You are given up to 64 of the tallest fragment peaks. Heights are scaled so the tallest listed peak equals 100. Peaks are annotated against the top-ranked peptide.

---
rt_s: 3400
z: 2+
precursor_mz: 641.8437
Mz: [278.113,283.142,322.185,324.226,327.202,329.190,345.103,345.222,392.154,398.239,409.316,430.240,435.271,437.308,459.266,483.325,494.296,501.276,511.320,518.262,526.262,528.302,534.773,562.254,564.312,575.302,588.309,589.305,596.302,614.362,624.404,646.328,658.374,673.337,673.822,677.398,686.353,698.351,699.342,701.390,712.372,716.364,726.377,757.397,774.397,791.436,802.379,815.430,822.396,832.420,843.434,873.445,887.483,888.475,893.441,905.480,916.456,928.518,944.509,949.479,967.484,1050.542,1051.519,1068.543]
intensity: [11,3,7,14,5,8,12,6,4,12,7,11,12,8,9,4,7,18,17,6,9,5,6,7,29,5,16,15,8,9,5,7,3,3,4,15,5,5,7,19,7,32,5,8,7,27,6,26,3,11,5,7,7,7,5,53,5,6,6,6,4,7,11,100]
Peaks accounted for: 322.19 -> y(2) +FR; 435.27 -> y(3) +L; 564.31 -> y(4) +E; 677.40 -> y(5) +I; 791.44 -> y(6) +N; 905.48 -> y(7) +N; 1068.54 -> y(8) +Y; 534.77 -> y(8)++; 1050.54 -> y(8)-H2O; 1051.52 -> y(8)-NH3; 526.26 -> y(8)-NH3++; 392.15 -> internal YNN
Best match: TLYNNIELFR, very high, 99%
Calculated mass: 1281.6717 Da | Intensity explained: 39% | Bonds covered: 7 of 9 | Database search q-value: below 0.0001 | Source protein: Translation initiation factor beta propellor-like domain-containing protein (PTTT1_LOCUS53453, A0A8J9TFC3) | Location: 57-66 | Taxon: Phaeodactylum tricornutum | Neutral mass: 1281.673 Da

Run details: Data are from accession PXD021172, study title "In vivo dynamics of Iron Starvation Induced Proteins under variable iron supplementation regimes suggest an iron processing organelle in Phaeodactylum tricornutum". Sample from Phaeodactylum tricornutum. Experimental condition: material: cells. The proteins underwent trypsin digestion. Acquisition was done on Q Exactive Plus.